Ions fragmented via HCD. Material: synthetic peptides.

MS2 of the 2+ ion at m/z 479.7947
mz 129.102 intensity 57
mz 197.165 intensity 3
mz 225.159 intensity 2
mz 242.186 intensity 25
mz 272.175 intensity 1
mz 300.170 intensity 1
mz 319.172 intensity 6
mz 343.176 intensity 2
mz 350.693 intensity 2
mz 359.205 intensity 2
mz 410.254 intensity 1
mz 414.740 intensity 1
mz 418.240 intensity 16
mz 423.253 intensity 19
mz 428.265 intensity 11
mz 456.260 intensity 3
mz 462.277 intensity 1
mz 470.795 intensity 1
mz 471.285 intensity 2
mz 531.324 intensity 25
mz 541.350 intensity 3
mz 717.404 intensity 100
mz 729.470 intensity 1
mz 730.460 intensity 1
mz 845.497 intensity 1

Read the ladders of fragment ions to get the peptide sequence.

Precursor at m/z 479.7947 and 2+, hence neutral mass 957.575 Da.

Here is the y series, read from the C-terminus and starting from water plus a proton (19.018):
y(n) 319.172: +300.154 = an unresolved gap
y(n) 418.240: +99.068 = V
y(n) 531.324: +113.084 = L/I
y(n) 717.404: +186.080 = W
y(n) 845.497: +128.093 = K
Mass difference, last y ion to MH+: 113.09 = L/I

In the b series, reading runs from the N-terminus and begins at a proton (1.007):
b2 242.186: +241.179 = a gap that may be K + L/I (this step gives no order)
b3 428.265: +186.079 = W
b4 541.350: +113.085 = L/I

Result: LKWLV{300.154}, incomplete where a mass is shown. Leu and Ile weigh the same, so both are written L.

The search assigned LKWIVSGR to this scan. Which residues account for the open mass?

300.154 = SGR (calculated 300.155)
Calculated mass 957.576 Da; observed 957.575 Da.

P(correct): 99%
Peak labels:
  225.159 b2-NH3
  242.186 b2
  272.175 int. WI-CO
  300.170 int. WI
  319.172 y3
  350.693 y6-NH3++
  359.205 y6++
  410.254 b3-H2O
  414.740 y7-NH3++
  418.240 y4
  423.253 y7++
  428.265 b3
  471.285 precursor-NH3++
  531.324 y5
  541.350 b4
  717.404 y6
  845.497 y7